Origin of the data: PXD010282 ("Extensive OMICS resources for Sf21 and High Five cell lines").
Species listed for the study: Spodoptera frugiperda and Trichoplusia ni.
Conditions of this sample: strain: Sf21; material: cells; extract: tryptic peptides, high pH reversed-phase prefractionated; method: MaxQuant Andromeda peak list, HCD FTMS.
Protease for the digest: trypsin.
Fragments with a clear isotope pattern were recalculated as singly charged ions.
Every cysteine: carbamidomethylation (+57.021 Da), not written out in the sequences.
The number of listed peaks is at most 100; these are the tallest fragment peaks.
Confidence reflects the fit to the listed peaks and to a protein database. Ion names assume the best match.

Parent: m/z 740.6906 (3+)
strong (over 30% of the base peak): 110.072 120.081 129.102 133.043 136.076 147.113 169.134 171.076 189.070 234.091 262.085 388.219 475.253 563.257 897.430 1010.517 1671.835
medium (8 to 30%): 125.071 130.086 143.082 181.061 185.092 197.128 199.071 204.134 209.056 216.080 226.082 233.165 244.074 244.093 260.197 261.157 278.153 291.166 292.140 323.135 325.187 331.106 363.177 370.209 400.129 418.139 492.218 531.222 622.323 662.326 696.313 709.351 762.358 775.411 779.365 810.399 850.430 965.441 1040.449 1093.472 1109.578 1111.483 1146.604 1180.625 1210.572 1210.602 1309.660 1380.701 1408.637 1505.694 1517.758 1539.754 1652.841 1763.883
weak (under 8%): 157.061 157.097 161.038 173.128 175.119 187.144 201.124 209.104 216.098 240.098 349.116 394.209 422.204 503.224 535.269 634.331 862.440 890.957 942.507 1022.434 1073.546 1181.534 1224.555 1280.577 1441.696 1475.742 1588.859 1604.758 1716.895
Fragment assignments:
110.072 H immonium
120.081 F immonium
129.102 y1-H2O
130.086 y1-NH3
133.043 a1
147.113 y1
157.097 internal SP-CO
173.128 internal SI-CO
185.092 internal SP
201.124 internal SI
204.134 y2
209.104 internal HA
234.091 a2
244.074 b2-H2O
262.085 b2
291.166 y3
292.140 internal PGH
331.106 b3-H2O
349.116 b3
363.177 internal PGHA
370.209 y4-H2O
388.219 y4
418.139 b4-H2O
475.253 y5
492.218 internal PGHAE
531.222 b5-H2O
563.257 internal PGHAEA
622.323 y6
662.326 b13 2+
709.351 y7
810.399 y8
897.430 y9
1010.517 y10
1022.434 b10-H2O
1040.449 b10
1093.472 b11-H2O
1109.578 y11
1111.483 b11
1180.625 y12
1309.660 y13
1380.701 y14
1517.758 y15
1671.835 y17
Possible peptides:
1. CTSSIPGHAEAVISTSFSPSGK (99%)
Molecular formula: C94H150N26O34S; Monoisotopic mass: 2219.0528 Da; Cleavages seen: 18 of 21; Neutral mass: 2219.050 Da; Order not fixed by the main ion series: C1-T2, S4-I5, P6-G7